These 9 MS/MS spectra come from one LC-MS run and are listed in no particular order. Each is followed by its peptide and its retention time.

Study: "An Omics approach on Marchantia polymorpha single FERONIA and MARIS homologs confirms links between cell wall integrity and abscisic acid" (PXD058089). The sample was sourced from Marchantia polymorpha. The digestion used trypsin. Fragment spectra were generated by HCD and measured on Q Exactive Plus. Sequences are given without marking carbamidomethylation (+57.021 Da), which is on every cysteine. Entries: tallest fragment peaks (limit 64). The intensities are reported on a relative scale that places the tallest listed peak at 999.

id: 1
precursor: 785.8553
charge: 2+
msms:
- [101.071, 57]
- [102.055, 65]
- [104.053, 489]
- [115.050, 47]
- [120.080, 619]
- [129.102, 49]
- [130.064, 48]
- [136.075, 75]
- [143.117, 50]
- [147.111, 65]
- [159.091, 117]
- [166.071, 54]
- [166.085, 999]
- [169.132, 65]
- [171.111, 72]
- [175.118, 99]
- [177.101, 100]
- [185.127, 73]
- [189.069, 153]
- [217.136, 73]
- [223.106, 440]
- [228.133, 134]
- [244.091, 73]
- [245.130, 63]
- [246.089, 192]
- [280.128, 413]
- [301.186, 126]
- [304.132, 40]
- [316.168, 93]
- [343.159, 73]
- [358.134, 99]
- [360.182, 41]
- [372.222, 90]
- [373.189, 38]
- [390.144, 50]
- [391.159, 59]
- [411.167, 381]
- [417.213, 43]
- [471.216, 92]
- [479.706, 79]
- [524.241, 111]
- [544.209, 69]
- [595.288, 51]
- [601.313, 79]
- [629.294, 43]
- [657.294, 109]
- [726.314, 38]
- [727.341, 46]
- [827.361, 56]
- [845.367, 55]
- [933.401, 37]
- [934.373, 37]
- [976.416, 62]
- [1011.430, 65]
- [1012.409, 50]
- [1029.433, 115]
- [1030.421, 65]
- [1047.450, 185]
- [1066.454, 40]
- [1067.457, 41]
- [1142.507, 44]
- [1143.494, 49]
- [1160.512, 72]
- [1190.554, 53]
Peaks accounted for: 101.071 immonium Q, 104.053 immonium M, 115.050 internal-GG, 120.080 immonium F, 159.091 immonium W, 166.085 y(1), 185.127 internal-AL, 189.069 internal-MG, 217.136 internal-LM-CO, 223.106 y(2), 228.133 b(2), 244.091 internal-DQ, 245.130 internal-LM, 246.089 internal-MGG, 280.128 y(3), 304.132 internal-TMA, 316.168 internal-MAL, 343.159 b(3), 358.134 internal-NDQ, 373.189 internal-ALMG, 391.159 internal-STMA, 411.167 y(4), 417.213 internal-TMAL, 471.216 b(4), 544.209 internal-NDQW, 595.288 y(6), 657.294 b(5), 726.314 b(6)-H2O, 827.361 b(7)-H2O, 845.367 b(7), 976.416 b(8), 1029.433 b(9)-H2O, 1030.421 b(9)-NH3, 1047.450 b(9)
Matches:
1) LNDQWSTMALMGGF, near certain, 99%
RT (min): 97.8

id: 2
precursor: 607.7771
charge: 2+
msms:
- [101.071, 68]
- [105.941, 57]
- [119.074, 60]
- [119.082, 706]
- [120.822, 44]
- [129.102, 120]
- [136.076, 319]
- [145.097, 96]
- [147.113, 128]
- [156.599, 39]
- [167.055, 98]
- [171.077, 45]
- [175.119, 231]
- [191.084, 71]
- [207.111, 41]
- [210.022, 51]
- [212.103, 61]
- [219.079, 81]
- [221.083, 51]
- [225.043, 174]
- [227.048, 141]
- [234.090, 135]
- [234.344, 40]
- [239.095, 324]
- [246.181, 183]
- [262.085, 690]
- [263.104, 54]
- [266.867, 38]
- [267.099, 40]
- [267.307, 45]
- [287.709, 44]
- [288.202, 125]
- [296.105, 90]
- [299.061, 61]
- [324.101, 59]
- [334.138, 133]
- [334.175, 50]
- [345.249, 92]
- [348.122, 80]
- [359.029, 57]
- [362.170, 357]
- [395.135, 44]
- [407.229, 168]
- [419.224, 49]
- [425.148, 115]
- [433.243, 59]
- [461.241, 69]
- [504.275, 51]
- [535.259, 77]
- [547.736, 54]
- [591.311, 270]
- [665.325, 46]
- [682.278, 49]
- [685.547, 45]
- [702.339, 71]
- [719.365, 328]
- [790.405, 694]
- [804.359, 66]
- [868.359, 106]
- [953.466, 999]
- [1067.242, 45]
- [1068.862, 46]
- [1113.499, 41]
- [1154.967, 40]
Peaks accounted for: 101.071 immonium Q, 136.076 immonium Y, 175.119 y(1), 234.090 a(2), 262.085 b(2), 288.202 y(2), 296.105 internal-CY-CO, 324.101 internal-CY, 395.135 internal-CYA, 425.148 b(3), 504.275 y(4), 591.311 y(5), 702.339 y(6)-NH3, 719.365 y(6), 790.405 y(7), 953.466 y(8), 1113.499 y(9)
Matches:
1) TCYAQSSQ[Deamidated]IR, near certain, 98%
RT (min): 29.0

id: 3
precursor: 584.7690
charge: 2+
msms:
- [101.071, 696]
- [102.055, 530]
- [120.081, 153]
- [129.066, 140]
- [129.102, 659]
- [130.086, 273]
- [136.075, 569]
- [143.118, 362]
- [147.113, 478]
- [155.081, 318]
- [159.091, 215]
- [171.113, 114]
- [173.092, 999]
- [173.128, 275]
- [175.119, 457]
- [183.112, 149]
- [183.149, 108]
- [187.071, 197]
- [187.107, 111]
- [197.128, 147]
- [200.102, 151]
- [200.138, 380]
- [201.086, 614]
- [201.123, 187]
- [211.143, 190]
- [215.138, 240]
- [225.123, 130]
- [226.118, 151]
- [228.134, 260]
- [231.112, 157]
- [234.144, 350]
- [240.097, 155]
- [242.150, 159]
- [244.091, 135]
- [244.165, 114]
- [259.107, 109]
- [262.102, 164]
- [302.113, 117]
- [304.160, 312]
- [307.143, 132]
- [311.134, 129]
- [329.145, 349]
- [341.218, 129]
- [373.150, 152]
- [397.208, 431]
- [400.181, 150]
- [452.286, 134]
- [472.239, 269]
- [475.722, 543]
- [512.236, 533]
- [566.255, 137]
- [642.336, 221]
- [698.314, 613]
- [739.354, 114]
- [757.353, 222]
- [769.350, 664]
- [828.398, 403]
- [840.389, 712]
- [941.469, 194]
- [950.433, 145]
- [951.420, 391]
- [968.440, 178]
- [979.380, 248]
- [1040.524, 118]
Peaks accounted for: 101.071 immonium Q, 102.055 immonium E, 129.102 y(1)-H2O, 130.086 y(1)-NH3, 136.075 immonium Y, 147.113 y(1), 159.091 immonium W, 173.092 a(2), 200.102 internal-QA, 201.086 b(2), 234.144 y(2), 302.113 internal-WD, 311.134 b(3)-H2O, 329.145 b(3), 373.150 internal-AWD, 397.208 y(3), 400.181 b(4), 475.722 y(8)-H2O++, 512.236 y(4), 698.314 y(5), 769.350 y(6), 840.389 y(7), 950.433 y(8)-H2O, 951.420 y(8)-NH3, 968.440 y(8)
Matches:
1) AEQAAWDYSK, near certain, 99%
RT (min): 40.4

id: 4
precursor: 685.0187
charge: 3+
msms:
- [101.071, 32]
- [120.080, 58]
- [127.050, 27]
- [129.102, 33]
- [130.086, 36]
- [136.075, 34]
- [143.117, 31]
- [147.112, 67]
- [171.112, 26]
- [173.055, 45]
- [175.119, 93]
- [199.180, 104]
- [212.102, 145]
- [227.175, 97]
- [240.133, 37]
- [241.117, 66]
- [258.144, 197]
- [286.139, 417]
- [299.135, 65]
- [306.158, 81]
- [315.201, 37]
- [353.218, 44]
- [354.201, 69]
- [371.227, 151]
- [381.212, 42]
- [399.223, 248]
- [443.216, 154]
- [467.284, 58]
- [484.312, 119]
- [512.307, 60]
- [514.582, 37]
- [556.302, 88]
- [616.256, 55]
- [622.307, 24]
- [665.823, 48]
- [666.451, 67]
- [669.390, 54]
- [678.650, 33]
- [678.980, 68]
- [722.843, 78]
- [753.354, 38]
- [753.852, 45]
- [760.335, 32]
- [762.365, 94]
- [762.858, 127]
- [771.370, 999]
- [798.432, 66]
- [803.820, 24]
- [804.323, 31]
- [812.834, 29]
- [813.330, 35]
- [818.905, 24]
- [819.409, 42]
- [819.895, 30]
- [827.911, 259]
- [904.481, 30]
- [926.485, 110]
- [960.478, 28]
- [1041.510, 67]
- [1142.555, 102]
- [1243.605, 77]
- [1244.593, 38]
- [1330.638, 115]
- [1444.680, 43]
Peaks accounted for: 101.071 immonium Q, 143.117 internal-GL-CO, 171.112 internal-GL, 173.055 b(2), 175.119 y(1), 199.180 internal-LL-CO, 212.102 internal-PN, 227.175 internal-LL, 258.144 a(3), 286.139 b(3), 299.135 internal-PNS, 306.158 y(2), 371.227 a(4), 381.212 b(4)-H2O, 399.223 b(4), 443.216 y(3), 484.312 a(5), 512.307 b(5), 556.302 y(4), 616.256 internal-PNSTTD, 622.307 y(10)++, 665.823 y(11)++, 669.390 y(5), 722.843 y(12)++, 762.365 y(13)-H2O++, 762.858 y(13)-NH3++, 771.370 y(13)++, 798.432 y(6), 818.905 y(14)-H2O++, 819.409 y(14)-H2O++ isotope, 827.911 y(14)++, 926.485 y(7), 1041.510 y(8), 1142.555 y(9), 1243.605 y(10), 1330.638 y(11), 1444.680 y(12)
Matches:
1) N[Deamidated]GLLLPNSTTDQELLHMR, near certain, 98%
RT (min): 86.3

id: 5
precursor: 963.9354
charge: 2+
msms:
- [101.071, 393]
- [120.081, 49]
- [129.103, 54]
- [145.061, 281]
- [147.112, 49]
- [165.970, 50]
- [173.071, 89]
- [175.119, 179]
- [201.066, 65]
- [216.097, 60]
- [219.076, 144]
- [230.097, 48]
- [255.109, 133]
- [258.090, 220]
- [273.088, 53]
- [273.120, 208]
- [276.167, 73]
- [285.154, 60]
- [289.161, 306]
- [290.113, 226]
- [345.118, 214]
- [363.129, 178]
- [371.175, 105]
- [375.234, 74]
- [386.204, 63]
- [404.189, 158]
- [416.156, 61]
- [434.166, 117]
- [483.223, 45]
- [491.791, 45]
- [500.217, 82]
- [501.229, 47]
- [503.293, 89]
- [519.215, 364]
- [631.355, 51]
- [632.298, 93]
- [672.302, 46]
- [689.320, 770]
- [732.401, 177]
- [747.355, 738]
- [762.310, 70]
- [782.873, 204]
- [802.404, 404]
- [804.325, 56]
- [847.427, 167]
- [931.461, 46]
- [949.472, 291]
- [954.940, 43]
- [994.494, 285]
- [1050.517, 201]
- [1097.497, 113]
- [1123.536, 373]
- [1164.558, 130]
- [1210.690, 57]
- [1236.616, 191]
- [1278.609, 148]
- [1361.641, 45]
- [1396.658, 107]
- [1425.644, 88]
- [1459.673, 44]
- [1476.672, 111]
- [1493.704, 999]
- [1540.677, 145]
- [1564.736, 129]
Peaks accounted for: 101.071 immonium Q, 120.081 immonium F, 145.061 b(2), 175.119 y(1), 230.097 internal-PC-CO, 258.090 internal-PC, 276.167 y(2), 290.113 internal-W[Dioxidation]A, 345.118 b(3)-H2O, 363.129 b(3), 371.175 internal-PCI, 375.234 y(3), 416.156 b(4)-H2O, 434.166 b(4), 500.217 internal-PCIE, 503.293 y(5), 631.355 y(6), 732.401 y(7), 747.355 y(13)++, 762.310 internal-PCIEFD, 782.873 y(14)++, 847.427 y(8), 994.494 y(9), 1123.536 y(10), 1236.616 y(11), 1396.658 y(12), 1476.672 y(13)-NH3, 1493.704 y(13), 1564.736 y(14)
Matches:
1) SGW[Dioxidation]APCIEFDTQGAVTR, very likely, 90%
RT (min): 76.1

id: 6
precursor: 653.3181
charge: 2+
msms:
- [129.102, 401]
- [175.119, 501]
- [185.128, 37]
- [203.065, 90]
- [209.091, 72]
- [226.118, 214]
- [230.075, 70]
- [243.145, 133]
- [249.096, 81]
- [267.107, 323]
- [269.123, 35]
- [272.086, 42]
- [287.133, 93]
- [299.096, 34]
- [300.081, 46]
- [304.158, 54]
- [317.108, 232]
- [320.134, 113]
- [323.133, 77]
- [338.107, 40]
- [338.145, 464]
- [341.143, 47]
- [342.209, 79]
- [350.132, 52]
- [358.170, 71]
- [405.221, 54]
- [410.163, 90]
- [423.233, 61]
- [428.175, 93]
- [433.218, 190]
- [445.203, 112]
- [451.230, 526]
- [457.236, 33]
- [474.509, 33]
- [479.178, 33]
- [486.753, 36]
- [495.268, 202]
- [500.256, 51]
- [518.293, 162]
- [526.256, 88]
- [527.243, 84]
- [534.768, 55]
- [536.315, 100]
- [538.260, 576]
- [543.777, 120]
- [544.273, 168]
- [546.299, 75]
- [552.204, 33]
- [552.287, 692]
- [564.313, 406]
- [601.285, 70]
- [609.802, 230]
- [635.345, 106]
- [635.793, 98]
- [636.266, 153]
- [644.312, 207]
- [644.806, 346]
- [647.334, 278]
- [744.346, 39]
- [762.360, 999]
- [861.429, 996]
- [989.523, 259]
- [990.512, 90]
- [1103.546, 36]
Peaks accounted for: 175.119 y(1), 203.065 b(2), 230.075 internal-N[Deamidated]N, 243.145 internal-NK, 287.133 y(2)-NH3, 299.096 b(3)-H2O, 300.081 b(3)-NH3, 304.158 y(2), 317.108 b(3), 358.170 internal-N[Deamidated]NK, 428.175 b(4)-NH3, 445.203 b(4), 457.236 internal-N[Deamidated]NKV, 486.753 y(8)-NH3++, 495.268 y(8)++, 518.293 y(4), 526.256 b(5)-H2O, 527.243 b(5)-NH3, 543.777 y(9)-NH3++, 544.273 b(5), 552.287 y(9)++, 601.285 y(10)-NH3++, 609.802 y(10)++, 644.312 precursor-H2O++, 644.806 precursor-NH3++, 647.334 y(5), 744.346 y(6)-H2O, 762.360 y(6), 861.429 y(7), 989.523 y(8)
Matches:
1) SN[Deamidated]NKVDETIER, near certain, 99%
RT (min): 26.4

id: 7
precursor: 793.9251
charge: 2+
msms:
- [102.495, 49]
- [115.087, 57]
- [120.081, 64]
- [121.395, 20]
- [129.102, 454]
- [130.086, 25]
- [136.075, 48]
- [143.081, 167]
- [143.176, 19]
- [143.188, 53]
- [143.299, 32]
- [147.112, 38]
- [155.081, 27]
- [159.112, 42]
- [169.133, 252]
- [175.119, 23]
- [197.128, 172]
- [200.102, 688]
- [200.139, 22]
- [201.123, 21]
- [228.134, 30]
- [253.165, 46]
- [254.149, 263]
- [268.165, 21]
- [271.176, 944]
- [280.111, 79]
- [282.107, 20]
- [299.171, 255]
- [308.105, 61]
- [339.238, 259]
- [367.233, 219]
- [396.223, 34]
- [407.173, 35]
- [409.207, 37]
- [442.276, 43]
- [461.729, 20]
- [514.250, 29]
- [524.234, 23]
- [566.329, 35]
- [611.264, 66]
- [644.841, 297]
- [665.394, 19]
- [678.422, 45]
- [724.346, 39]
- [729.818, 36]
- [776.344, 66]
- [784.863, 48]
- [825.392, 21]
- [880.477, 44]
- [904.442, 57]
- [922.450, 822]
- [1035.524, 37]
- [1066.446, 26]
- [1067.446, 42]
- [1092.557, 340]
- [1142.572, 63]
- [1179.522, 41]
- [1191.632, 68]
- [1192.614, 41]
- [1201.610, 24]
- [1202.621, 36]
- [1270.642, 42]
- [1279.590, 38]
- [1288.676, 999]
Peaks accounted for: 115.087 a(2), 120.081 immonium F, 129.102 y(1)-H2O, 130.086 y(1)-NH3, 143.081 b(2), 147.112 y(1), 169.133 internal-VP-CO, 197.128 internal-VP, 200.102 b(3), 201.123 internal-LS, 228.134 internal-AGV, 254.149 internal-GVP, 268.165 internal-GLP, 271.176 a(4), 299.171 b(4), 367.233 internal-PVGL, 396.223 b(5), 409.207 y(3), 461.729 y(8)++, 514.250 internal-PTLSD, 524.234 y(4), 611.264 y(5), 644.841 y(12)++, 665.394 b(8), 724.346 y(6), 825.392 y(7), 904.442 y(8)-H2O, 922.450 y(8), 1035.524 y(9), 1092.557 y(10), 1191.632 y(11), 1288.676 y(12)
Matches:
1) AAGVPVGLPTLSDFDK, near certain, 99%
RT (min): 87.2

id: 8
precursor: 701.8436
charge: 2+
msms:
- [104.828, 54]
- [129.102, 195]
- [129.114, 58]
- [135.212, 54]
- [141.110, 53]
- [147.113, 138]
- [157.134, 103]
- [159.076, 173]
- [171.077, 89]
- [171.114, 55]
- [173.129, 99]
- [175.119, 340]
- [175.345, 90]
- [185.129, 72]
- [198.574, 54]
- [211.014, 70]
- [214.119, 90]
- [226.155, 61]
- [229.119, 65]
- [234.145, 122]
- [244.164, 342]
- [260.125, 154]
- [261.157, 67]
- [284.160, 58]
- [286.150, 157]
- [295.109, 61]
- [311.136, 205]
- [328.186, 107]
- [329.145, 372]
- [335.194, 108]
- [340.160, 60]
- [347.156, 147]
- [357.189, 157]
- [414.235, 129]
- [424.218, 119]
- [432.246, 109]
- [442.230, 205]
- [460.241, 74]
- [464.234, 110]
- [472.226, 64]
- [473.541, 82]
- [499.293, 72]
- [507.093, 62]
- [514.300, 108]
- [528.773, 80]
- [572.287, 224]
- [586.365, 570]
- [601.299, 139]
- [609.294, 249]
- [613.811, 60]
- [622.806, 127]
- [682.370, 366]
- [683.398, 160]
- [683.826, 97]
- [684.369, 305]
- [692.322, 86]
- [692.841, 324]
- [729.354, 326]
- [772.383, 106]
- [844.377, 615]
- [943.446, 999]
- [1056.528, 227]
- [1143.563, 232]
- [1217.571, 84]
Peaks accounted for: 129.102 y(1)-H2O, 147.113 y(1), 159.076 b(2), 234.145 y(2), 260.125 b(3), 328.186 internal-IVN[Deamidated], 329.145 b(4)-H2O, 335.194 y(3), 347.156 b(4), 432.246 a(5), 442.230 b(5)-H2O, 460.241 b(5), 464.234 y(4), 472.226 y(9)++, 528.773 y(10)++, 572.287 y(11)++, 601.299 y(5), 613.811 y(12)-H2O++, 622.806 y(12)++, 692.841 precursor-H2O++, 729.354 y(7), 844.377 y(8), 943.446 y(9), 1056.528 y(10), 1143.563 y(11)
Matches:
1) TGTSIVN[Deamidated]GAHETSK, near certain, 99%
RT (min): 23.6

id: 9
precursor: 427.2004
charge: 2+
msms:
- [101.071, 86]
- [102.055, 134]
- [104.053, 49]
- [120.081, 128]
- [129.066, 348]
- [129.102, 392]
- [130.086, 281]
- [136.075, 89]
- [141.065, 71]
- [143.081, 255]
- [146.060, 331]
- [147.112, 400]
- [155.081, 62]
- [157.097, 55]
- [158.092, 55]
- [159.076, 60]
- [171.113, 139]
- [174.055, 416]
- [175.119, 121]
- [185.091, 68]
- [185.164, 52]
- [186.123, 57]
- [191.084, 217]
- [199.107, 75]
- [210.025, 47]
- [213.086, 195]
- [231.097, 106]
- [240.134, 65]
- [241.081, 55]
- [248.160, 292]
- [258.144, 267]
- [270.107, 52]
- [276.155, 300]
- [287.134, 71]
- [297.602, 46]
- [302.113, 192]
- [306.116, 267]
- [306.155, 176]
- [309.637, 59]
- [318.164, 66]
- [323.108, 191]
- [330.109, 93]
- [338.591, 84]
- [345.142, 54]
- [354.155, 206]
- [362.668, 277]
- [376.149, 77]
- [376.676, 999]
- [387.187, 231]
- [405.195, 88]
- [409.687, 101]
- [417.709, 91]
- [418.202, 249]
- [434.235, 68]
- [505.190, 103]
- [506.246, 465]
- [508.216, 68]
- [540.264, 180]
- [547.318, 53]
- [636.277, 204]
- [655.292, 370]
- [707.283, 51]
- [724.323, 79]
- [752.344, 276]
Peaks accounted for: 102.055 immonium E, 129.102 y(1)-H2O, 130.086 y(1)-NH3, 136.075 immonium Y, 147.112 y(1), 171.113 a(2), 199.107 b(2), 248.160 y(2), 376.149 internal-PDY, 376.676 y(6)++, 505.190 internal-PDYE, 540.264 y(4), 655.292 y(5), 707.283 b(6), 752.344 y(6)
Matches:
1) TPDYETK, very likely, 95%
RT (min): 13.0